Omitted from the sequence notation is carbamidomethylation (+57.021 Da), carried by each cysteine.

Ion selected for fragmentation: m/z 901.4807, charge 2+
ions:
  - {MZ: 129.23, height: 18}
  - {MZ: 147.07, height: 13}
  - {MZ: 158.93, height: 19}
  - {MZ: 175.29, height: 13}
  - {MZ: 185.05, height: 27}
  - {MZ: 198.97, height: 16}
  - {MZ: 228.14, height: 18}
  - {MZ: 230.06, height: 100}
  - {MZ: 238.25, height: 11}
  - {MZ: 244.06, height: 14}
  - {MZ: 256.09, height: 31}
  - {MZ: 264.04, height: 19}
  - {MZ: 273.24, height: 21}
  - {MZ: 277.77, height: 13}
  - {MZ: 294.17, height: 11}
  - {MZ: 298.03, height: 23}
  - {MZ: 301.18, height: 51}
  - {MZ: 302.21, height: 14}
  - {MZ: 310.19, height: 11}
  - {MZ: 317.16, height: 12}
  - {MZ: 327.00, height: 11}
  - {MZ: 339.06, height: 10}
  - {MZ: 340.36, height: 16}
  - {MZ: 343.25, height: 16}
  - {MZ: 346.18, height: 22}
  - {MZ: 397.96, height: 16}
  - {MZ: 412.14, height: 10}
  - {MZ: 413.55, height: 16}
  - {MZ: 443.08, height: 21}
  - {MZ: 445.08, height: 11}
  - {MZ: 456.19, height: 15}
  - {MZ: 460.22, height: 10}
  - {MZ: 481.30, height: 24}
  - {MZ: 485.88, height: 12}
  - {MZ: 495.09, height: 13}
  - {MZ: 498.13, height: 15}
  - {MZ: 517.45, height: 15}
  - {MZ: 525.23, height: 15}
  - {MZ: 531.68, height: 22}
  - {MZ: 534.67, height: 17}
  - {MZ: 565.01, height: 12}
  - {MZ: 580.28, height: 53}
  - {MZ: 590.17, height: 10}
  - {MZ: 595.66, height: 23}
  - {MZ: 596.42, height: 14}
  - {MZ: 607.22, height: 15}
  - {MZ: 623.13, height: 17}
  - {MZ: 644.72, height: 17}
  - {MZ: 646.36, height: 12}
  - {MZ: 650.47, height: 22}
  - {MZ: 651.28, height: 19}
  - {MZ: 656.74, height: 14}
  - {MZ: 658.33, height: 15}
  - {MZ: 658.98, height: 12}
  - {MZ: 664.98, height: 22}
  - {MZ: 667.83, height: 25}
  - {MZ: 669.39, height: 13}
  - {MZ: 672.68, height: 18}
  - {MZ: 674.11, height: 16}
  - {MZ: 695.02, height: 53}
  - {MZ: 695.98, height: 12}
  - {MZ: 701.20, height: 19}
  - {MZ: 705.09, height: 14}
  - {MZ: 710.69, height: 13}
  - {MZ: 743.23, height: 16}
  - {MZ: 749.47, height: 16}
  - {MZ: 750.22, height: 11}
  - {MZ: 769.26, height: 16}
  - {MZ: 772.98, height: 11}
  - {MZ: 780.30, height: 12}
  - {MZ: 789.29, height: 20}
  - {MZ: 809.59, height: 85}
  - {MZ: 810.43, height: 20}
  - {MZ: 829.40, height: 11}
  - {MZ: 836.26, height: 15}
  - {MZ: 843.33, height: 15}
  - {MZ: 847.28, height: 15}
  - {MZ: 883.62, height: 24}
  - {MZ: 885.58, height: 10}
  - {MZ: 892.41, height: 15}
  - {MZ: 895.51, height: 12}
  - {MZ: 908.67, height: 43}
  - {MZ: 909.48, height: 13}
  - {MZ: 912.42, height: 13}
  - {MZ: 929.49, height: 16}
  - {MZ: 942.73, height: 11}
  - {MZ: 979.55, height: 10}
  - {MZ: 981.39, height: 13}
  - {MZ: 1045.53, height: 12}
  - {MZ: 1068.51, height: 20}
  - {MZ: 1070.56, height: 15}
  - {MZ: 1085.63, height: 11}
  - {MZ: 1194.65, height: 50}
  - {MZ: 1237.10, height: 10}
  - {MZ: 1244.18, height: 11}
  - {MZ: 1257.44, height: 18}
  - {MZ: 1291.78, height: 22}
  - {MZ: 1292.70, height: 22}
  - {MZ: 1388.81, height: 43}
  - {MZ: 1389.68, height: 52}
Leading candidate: SAAALPPSGAAVPAPPSGAGR
Estimated probability: 99%
Calculated monoisotopic mass: 1800.9482 Da
Precursor error: -0.8 ppm
Explained intensity: 33%
Bonds covered: 10 of 20
Observed mass: 1800.947 Da
Interpreted peaks:
ion	m/z
b2	158.93
y1	175.29
b3	230.06
a4	273.24
b4	301.18
y4-NH3	343.25
a7	580.28
y16++	695.02
y9	809.59
y9 M+1	810.43
precursor-H2O++	892.41
y10	908.67
y10 M+1	909.48
y11	979.55
y14	1194.65
y15	1291.78
y15 M+1	1292.70
y16	1388.81

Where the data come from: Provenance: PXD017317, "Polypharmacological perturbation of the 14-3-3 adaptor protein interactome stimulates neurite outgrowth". Biological source: Rattus norvegicus. Sample details: material: cortical neuron lysate; time: 7 days in vitro; extract: GST-14-3-3 epsilon pull-down. The proteins underwent trypsin digestion. Measurements were performed with Orbitrap Fusion as the instrument. Fragment tolerance: 0.5 m/z.